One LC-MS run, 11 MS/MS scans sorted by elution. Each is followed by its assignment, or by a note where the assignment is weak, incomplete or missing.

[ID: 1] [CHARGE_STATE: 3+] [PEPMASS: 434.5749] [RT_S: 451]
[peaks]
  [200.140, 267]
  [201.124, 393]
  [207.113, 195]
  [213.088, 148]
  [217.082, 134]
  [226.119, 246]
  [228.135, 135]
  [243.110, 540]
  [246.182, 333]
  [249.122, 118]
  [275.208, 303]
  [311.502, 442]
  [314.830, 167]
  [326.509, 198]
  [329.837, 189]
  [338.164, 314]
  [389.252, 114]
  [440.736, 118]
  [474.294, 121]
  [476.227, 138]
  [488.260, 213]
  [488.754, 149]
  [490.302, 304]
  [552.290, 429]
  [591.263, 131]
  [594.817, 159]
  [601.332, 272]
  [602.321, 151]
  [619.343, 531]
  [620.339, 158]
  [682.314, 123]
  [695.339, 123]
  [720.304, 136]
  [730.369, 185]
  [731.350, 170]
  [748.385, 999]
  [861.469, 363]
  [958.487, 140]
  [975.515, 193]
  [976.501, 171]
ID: LSENQAK[+57.0215]VEVK - 0.30 or LSE[+57.0215]NQAKVEVK - 0.10 or other - 0.60
Annotated peaks, taking the likeliest candidate:
201.124 → b2+
246.182 → y2+
474.294 → y4+
594.817 → y10++

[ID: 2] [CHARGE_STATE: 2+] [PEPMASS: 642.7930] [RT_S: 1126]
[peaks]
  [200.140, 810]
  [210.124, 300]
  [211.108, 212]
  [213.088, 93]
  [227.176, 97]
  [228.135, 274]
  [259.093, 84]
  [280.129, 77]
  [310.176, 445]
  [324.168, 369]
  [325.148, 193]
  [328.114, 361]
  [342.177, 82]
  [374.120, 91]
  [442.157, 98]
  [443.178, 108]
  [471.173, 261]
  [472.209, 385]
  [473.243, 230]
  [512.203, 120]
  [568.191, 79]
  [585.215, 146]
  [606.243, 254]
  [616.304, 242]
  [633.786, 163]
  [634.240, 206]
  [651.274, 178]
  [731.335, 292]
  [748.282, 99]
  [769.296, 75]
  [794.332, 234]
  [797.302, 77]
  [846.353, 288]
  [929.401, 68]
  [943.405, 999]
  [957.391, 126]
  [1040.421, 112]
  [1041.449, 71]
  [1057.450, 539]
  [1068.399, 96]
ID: QVNPDDE[+14.0157]YYK - 0.90
Annotated peaks:
200.140 → a2+
210.124 → b2-H2O+
211.108 → b2-NH3+
213.088 → internal PD
228.135 → b2+
259.093 → internal DE[+14.0157]
310.176 → y2+
324.168 → b3-H2O+
325.148 → b3-NH3+
328.114 → internal PDD
342.177 → b3+
374.120 → internal DDE[+14.0157]
442.157 → internal NPDD
471.173 → internal PDDE[+14.0157]
472.209 → y7++
473.243 → y3+
616.304 → y4+
633.786 → precursor-H2O++
634.240 → internal PDDE[+14.0157]Y
651.274 → b6-H2O+
731.335 → y5+
794.332 → b7-H2O+
797.302 → internal PDDE[+14.0157]YY
846.353 → y6+
943.405 → y7+
957.391 → b8-H2O+
1040.421 → y8-NH3+
1057.450 → y8+

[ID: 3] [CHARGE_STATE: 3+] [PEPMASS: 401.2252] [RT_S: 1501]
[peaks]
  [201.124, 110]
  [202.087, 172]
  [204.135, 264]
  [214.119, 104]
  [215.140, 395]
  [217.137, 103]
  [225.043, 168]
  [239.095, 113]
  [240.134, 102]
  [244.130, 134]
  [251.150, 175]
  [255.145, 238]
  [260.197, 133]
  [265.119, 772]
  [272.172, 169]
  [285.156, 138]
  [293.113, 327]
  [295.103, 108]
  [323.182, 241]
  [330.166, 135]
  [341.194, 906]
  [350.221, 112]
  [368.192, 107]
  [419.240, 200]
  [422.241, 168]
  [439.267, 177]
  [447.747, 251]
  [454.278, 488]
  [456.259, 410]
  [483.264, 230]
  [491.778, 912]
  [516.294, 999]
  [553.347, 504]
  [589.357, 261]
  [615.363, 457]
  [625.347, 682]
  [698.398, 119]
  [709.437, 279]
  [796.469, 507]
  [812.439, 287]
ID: YELSGVVLHK[+57.0215] - 0.45 or YELSGVVLH[+57.0215]K - 0.30 or other - 0.25
Annotated peaks, taking the likeliest candidate:
204.135 → y1+
244.130 → internal SGV
265.119 → a2+
293.113 → b2+
323.182 → y2-H2O+
330.166 → internal ELS
341.194 → y2+
350.221 → internal VLH
454.278 → y3+
553.347 → y4+
709.437 → y6+
796.469 → y7+

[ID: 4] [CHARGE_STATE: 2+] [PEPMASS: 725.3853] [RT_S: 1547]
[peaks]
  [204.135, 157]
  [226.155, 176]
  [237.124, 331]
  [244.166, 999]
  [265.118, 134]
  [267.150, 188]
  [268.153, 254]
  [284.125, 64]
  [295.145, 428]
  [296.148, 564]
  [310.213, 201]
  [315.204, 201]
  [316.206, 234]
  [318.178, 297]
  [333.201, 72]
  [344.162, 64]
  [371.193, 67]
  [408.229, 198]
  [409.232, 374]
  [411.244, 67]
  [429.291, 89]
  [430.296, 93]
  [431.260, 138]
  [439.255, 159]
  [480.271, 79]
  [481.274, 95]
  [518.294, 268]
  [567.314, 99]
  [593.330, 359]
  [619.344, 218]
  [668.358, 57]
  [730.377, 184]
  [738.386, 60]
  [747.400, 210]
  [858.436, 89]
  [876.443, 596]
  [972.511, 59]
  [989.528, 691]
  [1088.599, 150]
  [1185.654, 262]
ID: unassigned

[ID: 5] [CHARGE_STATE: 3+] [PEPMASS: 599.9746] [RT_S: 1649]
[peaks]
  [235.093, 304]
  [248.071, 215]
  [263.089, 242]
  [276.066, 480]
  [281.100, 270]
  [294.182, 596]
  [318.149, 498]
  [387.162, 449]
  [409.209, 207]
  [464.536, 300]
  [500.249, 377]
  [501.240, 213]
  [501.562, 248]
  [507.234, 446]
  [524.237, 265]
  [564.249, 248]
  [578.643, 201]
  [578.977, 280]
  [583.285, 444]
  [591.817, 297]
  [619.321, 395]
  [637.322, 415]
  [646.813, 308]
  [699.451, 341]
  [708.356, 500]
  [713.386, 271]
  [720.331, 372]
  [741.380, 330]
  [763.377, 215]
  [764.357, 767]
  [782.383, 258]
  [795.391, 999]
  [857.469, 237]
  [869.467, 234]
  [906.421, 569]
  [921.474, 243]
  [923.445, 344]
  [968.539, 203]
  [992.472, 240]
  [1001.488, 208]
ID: RDDLTYLDK[+57.0215]DM[+15.9949]LVK - 0.50 or RDDLTYLDKD[+57.0215]M[+15.9949]LVK - 0.20 or other - 0.30
Annotated peaks, taking the likeliest candidate:
387.162 → b3+
500.249 → b4+
578.643 → precursor-CH4SO+++
578.977 → precursor-CH4SO+++ isotope
583.285 → b5-H2O+
646.813 → b10++
720.331 → b11++
764.357 → b6+
921.474 → y7+
992.472 → b8+

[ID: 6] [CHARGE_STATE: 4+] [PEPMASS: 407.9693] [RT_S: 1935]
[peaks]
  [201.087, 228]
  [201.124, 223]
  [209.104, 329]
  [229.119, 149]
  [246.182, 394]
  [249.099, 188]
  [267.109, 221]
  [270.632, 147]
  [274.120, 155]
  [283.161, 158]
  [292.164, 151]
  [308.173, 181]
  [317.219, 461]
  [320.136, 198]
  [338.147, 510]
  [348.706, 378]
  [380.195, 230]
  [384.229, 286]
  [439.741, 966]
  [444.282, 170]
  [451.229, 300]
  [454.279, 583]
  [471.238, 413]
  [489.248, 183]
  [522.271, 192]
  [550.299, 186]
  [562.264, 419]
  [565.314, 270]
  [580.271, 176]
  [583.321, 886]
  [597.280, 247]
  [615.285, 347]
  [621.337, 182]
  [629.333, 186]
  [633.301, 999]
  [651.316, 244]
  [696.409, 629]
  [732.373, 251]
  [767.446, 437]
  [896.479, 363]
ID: KSWSSGVEALEHAVK isolated at M+1 - 0.99
Annotated peaks:
201.087 → internal EA
201.124 → internal VE-CO
209.104 → internal HA
229.119 → internal VE
246.182 → y2+
249.099 → internal EH-H2O
267.109 → internal EH
274.120 → internal SW
283.161 → y5-H2O++
292.164 → y5++
308.173 → internal HAV
317.219 → y3+
320.136 → internal EHA-H2O
338.147 → internal EHA
348.706 → y6++
380.195 → internal LEH
384.229 → y7++
439.741 → y8-H2O++
451.229 → internal ALEH
454.279 → y4+
471.238 → b4-H2O+
489.248 → b4+
565.314 → y5-H2O+
583.321 → y5+
615.285 → b6-H2O+
633.301 → b6+
696.409 → y6+
732.373 → b7+
767.446 → y7+
896.479 → y8+

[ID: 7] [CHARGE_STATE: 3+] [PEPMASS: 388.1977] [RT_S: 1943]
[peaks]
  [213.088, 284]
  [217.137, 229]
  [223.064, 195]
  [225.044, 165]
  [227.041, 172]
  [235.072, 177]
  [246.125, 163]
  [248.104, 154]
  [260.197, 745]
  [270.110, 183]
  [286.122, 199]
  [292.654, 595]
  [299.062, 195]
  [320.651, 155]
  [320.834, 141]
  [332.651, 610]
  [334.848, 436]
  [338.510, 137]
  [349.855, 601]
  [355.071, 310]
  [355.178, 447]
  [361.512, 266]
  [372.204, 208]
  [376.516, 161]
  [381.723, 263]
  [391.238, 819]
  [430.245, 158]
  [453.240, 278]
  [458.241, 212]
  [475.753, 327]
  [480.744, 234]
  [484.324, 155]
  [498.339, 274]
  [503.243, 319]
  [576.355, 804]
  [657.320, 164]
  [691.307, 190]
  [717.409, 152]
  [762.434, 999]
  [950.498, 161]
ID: DPGMWK[+57.0215]MLK - 0.75 or other - 0.25
Annotated peaks:
213.088 → b2+
260.197 → y2+
270.110 → b3+
286.122 → internal PGM
349.855 → y8+++
381.723 → y5++
391.238 → y3+
475.753 → y7++
503.243 → internal MWK[+57.0215]
576.355 → y4+
657.320 → internal PGMWK[+57.0215]
762.434 → y5+
950.498 → y7+

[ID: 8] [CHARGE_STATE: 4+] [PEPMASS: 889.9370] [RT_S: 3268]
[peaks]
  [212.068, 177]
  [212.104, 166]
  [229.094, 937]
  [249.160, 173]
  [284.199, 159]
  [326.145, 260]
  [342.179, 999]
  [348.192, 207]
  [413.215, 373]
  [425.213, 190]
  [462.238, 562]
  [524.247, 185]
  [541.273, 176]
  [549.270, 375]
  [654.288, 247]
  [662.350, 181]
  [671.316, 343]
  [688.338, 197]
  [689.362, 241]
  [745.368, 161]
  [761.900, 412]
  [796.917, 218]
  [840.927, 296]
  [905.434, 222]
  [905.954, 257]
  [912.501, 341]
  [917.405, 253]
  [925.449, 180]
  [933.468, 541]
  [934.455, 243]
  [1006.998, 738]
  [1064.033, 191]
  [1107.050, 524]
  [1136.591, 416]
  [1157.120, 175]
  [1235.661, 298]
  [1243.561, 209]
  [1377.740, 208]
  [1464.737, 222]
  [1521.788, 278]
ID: NNIAQFGGDPNNVSIFGESAGSAAVSHHLLSPMSK isolated at M+3 - 0.60 or NNIAQFGGDPN[+0.9840]NVSIFGESAGSAAVSHHLLSPMSK isolated at M+2 - 0.20 or NNIAQFGGDPNN[+0.9840]VSIFGESAGSAAVSHHLLSPMSK isolated at M+2 - 0.20
Annotated peaks, taking the likeliest candidate:
212.068 → b2-NH3+
212.104 → internal PN
229.094 → b2+
326.145 → internal PNN
342.179 → b3+
348.192 → internal SIF
413.215 → b4+
425.213 → internal PNNV
462.238 → y4+
524.247 → b5-NH3+
541.273 → b5+
549.270 → y5+
662.350 → y6+
671.316 → b6-NH3+
688.338 → b6+
689.362 → y13++
745.368 → b7+
796.917 → y16++
912.501 → y8+
917.405 → b9+
933.468 → y19++
1006.998 → y20++
1107.050 → y22++
1136.591 → y10+
1235.661 → y11+
1377.740 → y13+
1521.788 → y15+

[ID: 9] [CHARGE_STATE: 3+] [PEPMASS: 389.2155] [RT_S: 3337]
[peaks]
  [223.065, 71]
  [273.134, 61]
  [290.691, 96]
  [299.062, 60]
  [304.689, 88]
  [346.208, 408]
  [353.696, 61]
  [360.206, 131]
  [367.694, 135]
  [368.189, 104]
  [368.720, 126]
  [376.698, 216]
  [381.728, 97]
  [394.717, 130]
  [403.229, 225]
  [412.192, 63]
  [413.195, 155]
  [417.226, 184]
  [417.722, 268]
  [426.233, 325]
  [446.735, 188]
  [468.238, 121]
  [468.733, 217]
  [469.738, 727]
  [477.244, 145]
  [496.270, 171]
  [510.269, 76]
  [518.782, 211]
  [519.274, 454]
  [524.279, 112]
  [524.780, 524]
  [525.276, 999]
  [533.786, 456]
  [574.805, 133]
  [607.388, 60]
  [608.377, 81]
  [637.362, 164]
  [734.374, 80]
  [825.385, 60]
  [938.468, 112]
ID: unassigned

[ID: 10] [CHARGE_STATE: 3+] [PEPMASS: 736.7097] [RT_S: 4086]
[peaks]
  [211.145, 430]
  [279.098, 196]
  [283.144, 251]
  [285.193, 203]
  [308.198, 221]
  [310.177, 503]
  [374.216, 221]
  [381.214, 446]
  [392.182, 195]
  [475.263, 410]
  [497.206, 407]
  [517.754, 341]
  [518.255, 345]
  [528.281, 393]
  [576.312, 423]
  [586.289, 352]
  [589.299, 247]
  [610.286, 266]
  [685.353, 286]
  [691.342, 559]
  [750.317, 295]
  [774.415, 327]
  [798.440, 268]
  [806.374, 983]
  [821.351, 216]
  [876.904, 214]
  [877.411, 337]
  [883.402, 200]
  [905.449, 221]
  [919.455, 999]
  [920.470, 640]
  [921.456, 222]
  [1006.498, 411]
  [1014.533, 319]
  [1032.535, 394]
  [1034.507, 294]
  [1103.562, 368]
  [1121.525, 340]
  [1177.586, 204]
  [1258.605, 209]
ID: VK[+57.0215]PTAYGMEAALIDYFAYK - 0.60 or [+57.0215]-VKPTAYGMEAALIDYFAYK - 0.10 or other - 0.30
Annotated peaks, taking the likeliest candidate:
279.098 → internal DY
285.193 → b2+
310.177 → y2+
381.214 → y3+
392.182 → internal IDY
497.206 → internal DYFA
517.754 → b9++
518.255 → b9++ isotope
528.281 → y4+
691.342 → y5+
774.415 → b7+
806.374 → y6+
905.449 → b8+
919.455 → y7+
1006.498 → a9+
1014.533 → y8-H2O+
1032.535 → y8+
1034.507 → b9+
1103.562 → y9+

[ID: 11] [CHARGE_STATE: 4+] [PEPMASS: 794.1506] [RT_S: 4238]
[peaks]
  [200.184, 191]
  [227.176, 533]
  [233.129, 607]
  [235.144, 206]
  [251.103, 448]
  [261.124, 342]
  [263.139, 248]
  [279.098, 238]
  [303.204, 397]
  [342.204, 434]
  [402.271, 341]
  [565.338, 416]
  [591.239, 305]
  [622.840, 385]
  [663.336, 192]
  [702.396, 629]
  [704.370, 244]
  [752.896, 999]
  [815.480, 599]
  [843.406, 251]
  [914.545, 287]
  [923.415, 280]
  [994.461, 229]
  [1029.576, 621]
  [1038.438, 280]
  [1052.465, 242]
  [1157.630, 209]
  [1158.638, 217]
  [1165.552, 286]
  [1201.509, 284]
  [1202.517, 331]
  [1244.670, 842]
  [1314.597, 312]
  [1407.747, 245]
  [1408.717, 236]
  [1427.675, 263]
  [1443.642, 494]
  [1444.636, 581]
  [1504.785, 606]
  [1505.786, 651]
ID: ILDYIN[-17.0265]EYKEYLEPYSQDVLHYVGVK - 0.65 or other - 0.35
Annotated peaks:
227.176 → b2+
233.129 → internal PY-CO
235.144 → internal YV-CO
251.103 → internal YS
261.124 → internal PY
263.139 → internal YV
279.098 → internal DY
303.204 → y3+
342.204 → b3+
402.271 → y4+
565.338 → y5+
591.239 → internal PYSQD
622.840 → y11++
702.396 → y6+
704.370 → y12++
752.896 → y13++
815.480 → y7+
914.545 → y8+
1029.576 → y9+
1157.630 → y10+
1158.638 → y10+ isotope
1244.670 → y11+
1427.675 → b11+
1504.785 → y13+
1505.786 → y13+ isotope

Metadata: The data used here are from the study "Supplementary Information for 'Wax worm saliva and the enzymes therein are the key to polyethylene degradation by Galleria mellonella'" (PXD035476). The biological material was derived from Galleria mellonella. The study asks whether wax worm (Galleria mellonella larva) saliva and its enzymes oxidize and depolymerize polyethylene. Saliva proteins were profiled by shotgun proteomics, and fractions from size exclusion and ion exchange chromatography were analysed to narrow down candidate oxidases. Recorded for this sample: material: saliva; time: larva; medium: beeswax. Proteins were subjected to digestion with trypsin. Acquisition was done on Q Exactive HF.